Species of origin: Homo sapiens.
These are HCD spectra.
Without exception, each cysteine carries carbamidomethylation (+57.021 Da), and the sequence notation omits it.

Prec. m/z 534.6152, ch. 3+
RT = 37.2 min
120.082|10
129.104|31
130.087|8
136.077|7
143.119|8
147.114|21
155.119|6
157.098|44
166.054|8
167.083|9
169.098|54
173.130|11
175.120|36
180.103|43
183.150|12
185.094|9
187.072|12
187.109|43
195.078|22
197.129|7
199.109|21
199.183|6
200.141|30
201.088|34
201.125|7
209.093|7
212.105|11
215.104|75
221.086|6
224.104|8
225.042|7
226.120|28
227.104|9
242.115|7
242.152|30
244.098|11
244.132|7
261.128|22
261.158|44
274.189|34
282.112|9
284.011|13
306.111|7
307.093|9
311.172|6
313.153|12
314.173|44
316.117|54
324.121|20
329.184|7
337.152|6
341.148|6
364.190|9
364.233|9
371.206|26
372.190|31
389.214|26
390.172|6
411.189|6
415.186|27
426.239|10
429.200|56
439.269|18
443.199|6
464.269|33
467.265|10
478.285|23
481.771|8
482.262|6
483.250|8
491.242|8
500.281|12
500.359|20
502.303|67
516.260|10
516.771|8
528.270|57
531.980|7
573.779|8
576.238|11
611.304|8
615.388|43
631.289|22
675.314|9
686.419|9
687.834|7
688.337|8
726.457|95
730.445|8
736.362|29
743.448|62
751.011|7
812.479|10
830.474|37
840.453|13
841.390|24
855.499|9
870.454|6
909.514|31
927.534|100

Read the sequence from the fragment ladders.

The precursor sits at m/z 534.6152 with charge 3+, so the neutral mass is 1600.824 Da.

The y-ion series, read from the C-terminus, with a start of 19.018 (water plus a proton):
y1 147.114: +128.096 = K
y2 261.158: +114.044 = N
y3 389.214: +128.056 = Q
y4 502.303: +113.089 = L/I
y5 615.388: +113.085 = L/I
y6 686.419: +71.031 = A
y7 743.448: +57.029 = G
y8 830.474: +87.026 = S
y9 927.534: +97.060 = P
Delta mass, final y ion to intact peptide (MH+): 674.30 = a gap, left open

b series, reading in from the N-terminus, initial value a proton (1.007):
b2 215.104: +214.097 = a gap (could be D + V, in either order)
b4 415.186: +200.082 = a gap (could be A + E, in either order)
b5 528.270: +113.084 = L/I
b6 675.314: +147.044 = M(+15.99)

That gives <gap 214.097><gap 200.082>LM(+15.99)PSGALLQNK; these steps do not settle the rest. Mass does not tell L from I, so L stands for either.

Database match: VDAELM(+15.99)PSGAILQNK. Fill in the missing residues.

VD weighs 214.095, for the gap of 214.097.
AE weighs 200.080, for the gap of 200.082.
Its calculated mass is 1600.813 Da, and the precursor gives 1600.824.

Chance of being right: 0.99
Annotated peaks: 927.534 -> y9, 215.104 -> b2, 502.303 -> y4, 743.448 -> y7, 528.270 -> b5, 429.200 -> internal-DAEL, 316.117 -> internal-DAE, 261.158 -> y2, 314.173 -> internal-AEL, 615.388 -> y5, 187.109 -> a2, 830.474 -> y8, 464.269 -> y9 2+, 909.514 -> y9-H2O, 372.190 -> y3-NH3, 129.104 -> y1-H2O, 242.152 -> internal-GAI, 415.186 -> b4, 371.206 -> y3-H2O, 389.214 -> y3, 841.390 -> b8-H2O, 147.114 -> y1, 313.153 -> internal-PSGA, 426.239 -> internal-PSGAI, 675.314 -> b6, 686.419 -> y6, 130.087 -> y1-NH3, 224.104 -> internal-PSG-H2O, 244.132 -> y2-NH3, 329.184 -> internal-SGAI, 242.115 -> internal-PSG, 390.172 -> internal-ELM(+15.99)